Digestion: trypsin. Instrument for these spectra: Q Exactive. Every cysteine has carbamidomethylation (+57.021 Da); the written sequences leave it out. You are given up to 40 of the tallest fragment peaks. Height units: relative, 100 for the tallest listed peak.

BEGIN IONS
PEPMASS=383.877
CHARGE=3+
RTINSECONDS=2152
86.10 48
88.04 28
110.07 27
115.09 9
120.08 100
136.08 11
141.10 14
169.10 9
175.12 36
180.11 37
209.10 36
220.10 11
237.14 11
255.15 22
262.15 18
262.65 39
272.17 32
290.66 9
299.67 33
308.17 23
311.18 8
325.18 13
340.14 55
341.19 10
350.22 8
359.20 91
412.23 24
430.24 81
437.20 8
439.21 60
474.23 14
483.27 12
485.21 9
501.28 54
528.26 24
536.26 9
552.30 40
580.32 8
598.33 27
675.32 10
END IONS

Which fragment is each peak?
ion	m/z
y1 +R	175.12
y2 +P	272.17
y4 +GT	430.24
y5 +A	501.28
y6 +P	598.33
y6^2	299.67
b3 +AMH	340.14
b4 +V	439.21
b5 +I	552.30
b6^2 +P	325.18
y2-NH3	255.15
y4-H2O	412.23
y5-H2O	483.27
y6-H2O	580.32
y6-H2O^2	290.66
internal-PA-CO	141.10
internal-PA	169.10
internal-HV	237.14
internal-HVI	350.22
immonium L/I	86.10
immonium H	110.07

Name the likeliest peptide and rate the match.
AMHVIPAGTPR
Probability correct: 0.99

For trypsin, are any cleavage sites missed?
Missed sites: 0.

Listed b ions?
b3, b4, b5 and b6.